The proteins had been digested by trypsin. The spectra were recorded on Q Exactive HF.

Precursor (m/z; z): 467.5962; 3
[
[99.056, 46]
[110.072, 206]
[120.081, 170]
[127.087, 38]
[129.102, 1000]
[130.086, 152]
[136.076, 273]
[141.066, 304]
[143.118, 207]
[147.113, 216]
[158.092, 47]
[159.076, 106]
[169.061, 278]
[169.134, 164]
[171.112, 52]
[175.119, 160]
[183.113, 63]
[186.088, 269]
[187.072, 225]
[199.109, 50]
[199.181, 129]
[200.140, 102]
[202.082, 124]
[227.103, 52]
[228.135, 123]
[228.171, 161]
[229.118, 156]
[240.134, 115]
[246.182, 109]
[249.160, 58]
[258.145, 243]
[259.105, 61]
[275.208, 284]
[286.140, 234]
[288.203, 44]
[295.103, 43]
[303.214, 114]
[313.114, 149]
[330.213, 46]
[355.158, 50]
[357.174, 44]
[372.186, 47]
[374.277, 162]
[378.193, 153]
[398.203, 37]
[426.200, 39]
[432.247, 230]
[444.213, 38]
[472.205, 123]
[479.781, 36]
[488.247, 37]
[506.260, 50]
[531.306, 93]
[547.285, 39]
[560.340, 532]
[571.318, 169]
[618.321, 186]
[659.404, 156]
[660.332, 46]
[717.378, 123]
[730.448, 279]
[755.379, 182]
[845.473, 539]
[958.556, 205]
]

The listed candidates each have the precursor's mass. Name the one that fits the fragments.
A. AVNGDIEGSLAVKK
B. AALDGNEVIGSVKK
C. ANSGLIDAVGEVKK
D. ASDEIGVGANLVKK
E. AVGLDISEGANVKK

C, peptide ANSGLIDAVGEVKK.

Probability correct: 99%
Labelled peaks: 147.113 -> y1, 275.208 -> y2, 374.277 -> y3, 560.340 -> y5, 659.404 -> y6, 730.448 -> y7, 845.473 -> y8, 958.556 -> y9, 479.781 -> y9^2, 186.088 -> b2, 129.102 -> y1-H2O, 130.086 -> y1-NH3, 169.061 -> b2-NH3, 313.114 -> b4-NH3, 426.200 -> b5-NH3, 158.092 -> a2, 228.135 -> int AVG, 240.134 -> int SGL-H2O, 258.145 -> int SGL, 259.105 -> int NSG, 286.140 -> int DAV, 357.174 -> int AVGE, 372.186 -> int NSGL